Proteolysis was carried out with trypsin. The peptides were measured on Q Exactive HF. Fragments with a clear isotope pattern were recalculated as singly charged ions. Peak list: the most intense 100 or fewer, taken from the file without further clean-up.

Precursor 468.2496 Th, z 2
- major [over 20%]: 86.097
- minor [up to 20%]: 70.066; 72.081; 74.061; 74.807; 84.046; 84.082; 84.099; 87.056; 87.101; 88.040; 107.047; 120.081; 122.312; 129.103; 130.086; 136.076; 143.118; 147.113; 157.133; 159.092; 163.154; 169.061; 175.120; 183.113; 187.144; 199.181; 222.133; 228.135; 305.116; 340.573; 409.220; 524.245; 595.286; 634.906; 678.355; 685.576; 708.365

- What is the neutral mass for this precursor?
  By the relation M = (m/z − 1.00728) × 2, M is 934.485 Da.

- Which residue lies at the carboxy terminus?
  R (arginine).

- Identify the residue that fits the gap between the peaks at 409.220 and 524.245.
  Gap: 115.025 | Match: aspartate (D) | Residue mass: 115.027

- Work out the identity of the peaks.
  imm L/I at 86.097 | y5 at 595.286 | b3 at 228.135 | y1 at 175.120 | y3 at 409.220 | imm Y at 136.076 | y4 at 524.245 | a2 at 87.056 | y6 at 708.365 | imm L/I iso1 at 87.101 | imm D at 88.040

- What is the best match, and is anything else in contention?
  GGLLADAYR - confident

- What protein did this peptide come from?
  NACHT domain-containing protein (SMACR_08962, A0A8S8ZH17), residues 267 to 275 (other genes whose proteins hold it: 1).

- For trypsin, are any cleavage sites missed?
  No missed sites.